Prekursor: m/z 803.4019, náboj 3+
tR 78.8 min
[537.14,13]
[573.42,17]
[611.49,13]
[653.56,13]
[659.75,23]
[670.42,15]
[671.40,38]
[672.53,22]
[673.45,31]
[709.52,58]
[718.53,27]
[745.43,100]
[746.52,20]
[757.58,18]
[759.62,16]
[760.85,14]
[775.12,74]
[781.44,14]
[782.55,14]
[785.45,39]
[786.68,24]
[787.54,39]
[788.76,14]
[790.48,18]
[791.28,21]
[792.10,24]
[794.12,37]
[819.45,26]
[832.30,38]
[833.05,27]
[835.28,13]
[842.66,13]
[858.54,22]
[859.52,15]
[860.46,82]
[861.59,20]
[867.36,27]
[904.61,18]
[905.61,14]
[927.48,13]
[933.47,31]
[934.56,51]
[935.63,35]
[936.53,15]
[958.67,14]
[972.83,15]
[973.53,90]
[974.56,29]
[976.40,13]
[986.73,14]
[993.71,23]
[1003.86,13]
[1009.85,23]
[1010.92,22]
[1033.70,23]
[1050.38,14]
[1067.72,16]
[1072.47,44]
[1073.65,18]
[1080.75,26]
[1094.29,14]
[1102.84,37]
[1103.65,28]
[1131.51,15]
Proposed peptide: TMVKPMWDLFSVIDPMANQGK
P(correct): 0.90
Lower-ranked matches: -
Modified residues: none | Formula: C108H170N26O30S3 | Share of listed intensity explained: 40% | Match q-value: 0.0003 | Source protein: Anaerobic nitric oxide reductase flavorubredoxin (FlRd) (FlavoRb) (norV, Q18B19) | Position in protein: 317-337 | Precursor neutral mass: 2407.184 Da | Order not shown by the fragments: T1-S11, P15-G20
Explained peaks:
mz,ion
745.43,y7
860.46,y8
973.53,y9
1072.47,y10
718.53,b12^2
775.12,b13^2
832.30,b14^2
1131.51,b20^2
670.42,b6-H2O
671.40,b6-NH3
709.52,b12-H2O^2
672.53,b6-NH3 M+1
746.52,y7 M+1
861.59,y8 M+1
974.56,y9 M+1
1073.65,y10 M+1

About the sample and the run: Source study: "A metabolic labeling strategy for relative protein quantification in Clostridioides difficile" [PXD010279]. Sample origin: Clostridioides difficile 630. Sample details: strain: 630Δerm; material: cells; extract: cytosolic protein fraction; medium: brain heart infusion (BHI) complex medium; time: late exponential phase; internal standard: 15N-labelled cells grown on 15N-CDCM. For digestion, trypsin was used. Mass spectrometer LTQ Orbitrap Velos, fragmentation CID. Fragments were measured at unit resolution, so match them within 0.5 m/z.